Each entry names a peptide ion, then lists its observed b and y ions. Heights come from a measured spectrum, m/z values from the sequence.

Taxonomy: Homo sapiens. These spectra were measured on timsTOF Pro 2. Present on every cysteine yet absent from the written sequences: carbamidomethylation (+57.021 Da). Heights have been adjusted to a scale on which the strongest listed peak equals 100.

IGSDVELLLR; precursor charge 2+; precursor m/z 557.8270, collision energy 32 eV
<peaks>
288.203,45.6 y2;
373.172,25.2 b4;
401.287,67.2 y3;
472.240,34.5 b5;
514.371,31.0 y4;
601.283,30.1 b6;
643.414,99.6 y5;
714.367,31.9 b7;
742.482,27.0 y6;
827.451,37.2 b8;
857.509,58.4 y7;
944.541,83.6 y8;
1001.563,100.0 y9
</peaks>

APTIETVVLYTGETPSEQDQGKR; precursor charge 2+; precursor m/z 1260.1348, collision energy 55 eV
<peaks>
613.319,100.0 b6;
712.388,71.6 b7;
1145.555,86.6 y10;
1274.597,49.2 y11;
1432.666,13.4 y13
</peaks>

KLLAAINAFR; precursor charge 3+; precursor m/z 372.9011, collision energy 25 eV
<peaks>
322.187,38.1 y2;
355.270,37.6 b3;
393.224,30.2 y3;
426.307,31.2 b4;
497.345,69.3 b5;
507.267,100.0 y4;
610.429,54.5 b6;
620.352,41.8 y5;
691.389,21.7 y6;
795.509,12.2 b8
</peaks>

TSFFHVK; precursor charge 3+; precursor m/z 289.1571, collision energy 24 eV
<peaks>
246.181,53.4 y2;
339.192,100.0 y5^2;
383.240,66.2 y3;
530.309,23.6 y4;
677.377,58.8 y5
</peaks>

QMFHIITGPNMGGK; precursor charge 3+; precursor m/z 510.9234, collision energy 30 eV
<peaks>
260.106,30.6 b2;
261.156,39.7 y3;
381.184,35.9 y8^2;
392.196,42.6 y4;
407.175,100.0 b3;
506.239,20.6 y5;
544.234,17.7 b4;
603.292,33.0 y6;
657.318,52.1 b5;
660.313,36.8 y7;
761.361,96.2 y8;
770.402,16.7 b6;
874.445,69.4 y9;
928.471,21.5 b8;
987.529,15.8 y10
</peaks>